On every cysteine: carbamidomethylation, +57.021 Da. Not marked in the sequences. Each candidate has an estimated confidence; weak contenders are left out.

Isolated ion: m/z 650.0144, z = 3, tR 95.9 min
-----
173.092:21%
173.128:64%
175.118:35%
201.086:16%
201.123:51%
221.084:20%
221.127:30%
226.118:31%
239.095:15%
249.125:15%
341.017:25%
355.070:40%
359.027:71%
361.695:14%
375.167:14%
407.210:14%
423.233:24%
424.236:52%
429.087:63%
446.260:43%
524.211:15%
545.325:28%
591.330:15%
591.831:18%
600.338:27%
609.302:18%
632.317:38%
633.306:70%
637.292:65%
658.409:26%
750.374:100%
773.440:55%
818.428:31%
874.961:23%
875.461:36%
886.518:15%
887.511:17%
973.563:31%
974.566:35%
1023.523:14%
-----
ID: AEEGHLIPQSLDLVGLEK
Probability: 0.99
Chemical formula: C86H142N22O29
Precursor mass error: -5.1 ppm
Explained intensity: 36%
Bond coverage: 10 of 17
Observed mass: 1947.021 Da
Residues whose order the peaks leave open: A1-E2, E3-H5, P8-Q9, G15-K18
Fragment annotation: y4 at 446.260 | y5 at 545.325 | y6 at 658.409 | y7 at 773.440 | y8 at 886.518 | y9 at 973.563 | b2 at 201.086 | b5 at 524.211 | b6 at 637.292 | b7 at 750.374 | y11-NH3^2 at 591.330 | a2 at 173.092 | y11-NH3^2+i at 591.831 | y9+i at 974.566

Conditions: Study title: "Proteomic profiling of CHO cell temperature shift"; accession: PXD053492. The origin of the sample is Cricetulus griseus. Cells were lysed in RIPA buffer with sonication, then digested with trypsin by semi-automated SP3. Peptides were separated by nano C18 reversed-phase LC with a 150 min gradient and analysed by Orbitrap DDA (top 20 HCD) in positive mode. Experimental condition: strain: CHO-K1 (monoclonal antibody producing); material: cells; medium: SFM-II; treatment: 37 °C (no shift). The digesting enzyme was trypsin. MS2 spectra: HCD, acquired on Orbitrap Eclipse.